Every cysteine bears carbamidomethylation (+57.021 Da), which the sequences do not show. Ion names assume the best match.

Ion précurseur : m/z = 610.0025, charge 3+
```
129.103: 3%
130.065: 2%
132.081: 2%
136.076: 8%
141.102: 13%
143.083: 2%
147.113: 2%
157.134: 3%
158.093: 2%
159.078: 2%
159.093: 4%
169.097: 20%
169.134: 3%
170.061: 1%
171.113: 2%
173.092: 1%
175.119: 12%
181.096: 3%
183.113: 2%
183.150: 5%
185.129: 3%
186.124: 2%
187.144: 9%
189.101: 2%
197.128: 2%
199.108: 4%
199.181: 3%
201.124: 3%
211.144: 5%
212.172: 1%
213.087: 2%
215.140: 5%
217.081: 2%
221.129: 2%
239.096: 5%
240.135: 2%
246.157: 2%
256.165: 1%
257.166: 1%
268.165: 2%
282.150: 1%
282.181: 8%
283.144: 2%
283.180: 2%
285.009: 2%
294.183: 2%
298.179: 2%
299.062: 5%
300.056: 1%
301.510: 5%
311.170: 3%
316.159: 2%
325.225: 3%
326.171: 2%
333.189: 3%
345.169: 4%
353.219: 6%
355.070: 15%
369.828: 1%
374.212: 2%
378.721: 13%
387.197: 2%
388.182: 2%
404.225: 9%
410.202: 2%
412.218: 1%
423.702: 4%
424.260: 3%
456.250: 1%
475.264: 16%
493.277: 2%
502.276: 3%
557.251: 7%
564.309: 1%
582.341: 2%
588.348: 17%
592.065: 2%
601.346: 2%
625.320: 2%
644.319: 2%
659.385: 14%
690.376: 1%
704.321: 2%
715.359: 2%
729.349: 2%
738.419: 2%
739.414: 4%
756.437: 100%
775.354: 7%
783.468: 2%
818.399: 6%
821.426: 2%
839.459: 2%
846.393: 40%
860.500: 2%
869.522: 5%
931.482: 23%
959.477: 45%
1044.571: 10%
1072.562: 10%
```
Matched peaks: y1 +R 175.119 | y2 +A 246.157 | y3 +S 333.189 | y4 +A 404.225 | y5 +A 475.264 | y6 +L 588.348 | y7 +A 659.385 | y8 +P 756.437 | y8++ 378.721 | y9 +I 869.522 | b3 +MGR 345.169 | b3++ 173.092 | b5 +PD 557.251 | b6 +F 704.321 | b7 +A 775.354 | b7++ 388.182 | b8 +A 846.393 | b8++ 423.702 | b9 +L 959.477 | b10 +I 1072.562 | y1-NH3 158.093 | y3-NH3 316.159 | y4-NH3 387.197 | y8-H2O 738.419 | y8-NH3 739.414 | a8 818.399 | a9 931.482 | a10 1044.571 | internal PA-CO 141.102 | internal AA 143.083 | internal AL-CO 157.134 | internal AS 159.078 | internal PA 169.097 | internal IP-CO 183.150 | internal AL 185.129 | internal IP 211.144 | internal PD 213.087 | internal AAL 256.165 | internal IPA 282.181 | internal PALA 353.219
Potential peptides:
  MGRPDFAALIPALAASAR: 99%
Chemical formula: C81H134N24O22S; Theoretical neutral mass: 1826.9825 Da; Precursor error: +1.7 ppm; Intensity explained: 73%; Backbone bonds with an ion: 14 of 17; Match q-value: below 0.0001; Protein: FAD binding domain-containing protein (OGH68_13410, A0ABY6I9E3); Position in protein: 84-101; Species: Streptomyces peucetius

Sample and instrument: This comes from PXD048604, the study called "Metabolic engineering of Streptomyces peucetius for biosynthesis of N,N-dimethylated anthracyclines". The origin of the sample is Streptomyces peucetius subsp. caesius. Cleavage enzyme: trypsin. Fragmentation: HCD; instrument: Q Exactive HF.